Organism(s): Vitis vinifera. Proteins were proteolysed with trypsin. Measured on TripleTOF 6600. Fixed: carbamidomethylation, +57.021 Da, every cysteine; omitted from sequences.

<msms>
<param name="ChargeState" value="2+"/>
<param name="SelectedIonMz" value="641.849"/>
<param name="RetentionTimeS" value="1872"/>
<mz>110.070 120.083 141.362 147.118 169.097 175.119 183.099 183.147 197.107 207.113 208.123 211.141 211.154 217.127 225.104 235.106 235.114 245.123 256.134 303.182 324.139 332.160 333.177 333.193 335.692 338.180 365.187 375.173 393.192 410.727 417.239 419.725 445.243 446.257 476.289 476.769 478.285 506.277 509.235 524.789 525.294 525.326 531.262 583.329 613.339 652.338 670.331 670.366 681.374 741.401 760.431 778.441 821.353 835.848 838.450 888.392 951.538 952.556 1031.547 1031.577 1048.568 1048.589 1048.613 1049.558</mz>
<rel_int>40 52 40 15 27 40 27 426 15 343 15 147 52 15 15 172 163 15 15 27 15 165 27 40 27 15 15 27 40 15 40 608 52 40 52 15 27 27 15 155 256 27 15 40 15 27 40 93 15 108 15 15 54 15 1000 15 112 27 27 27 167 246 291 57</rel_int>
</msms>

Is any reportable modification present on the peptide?
None.

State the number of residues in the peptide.
The peptide has 12 residues.

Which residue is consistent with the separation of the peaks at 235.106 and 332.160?
The distance between the peaks is 97.054, which fits the residue mass of proline (P), 97.053.

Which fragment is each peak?
y8+ (838.450), y8++ (419.725), int(PL-CO) (183.147), a2+ (207.113), y10+ (1048.589), b2+ (235.106), b3+ (332.160), y10++ (524.789), int(PL) (211.141), y9+ (951.538), y7+ (741.401), y6+ (670.366), Imm-F (120.083), b4+ (445.243), Imm-H (110.070), y1+ (175.119), y3+ (333.193), int(PASH) (393.192), y5+ (583.329), int(PA) (169.097), y6++ (335.692), int(PASHL) (506.277), y6-H2O+ (652.338), y9+ 13C (952.556), y10-NH3+ (1031.577), int(SHL) (338.180), y8-H2O++ (410.727), b6+ (613.339)

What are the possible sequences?
SFPLPASHLSAR 99%

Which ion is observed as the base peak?
That peak, m/z 838.450, is y8+: the last 8 residues (PASHLSAR), charge 1+.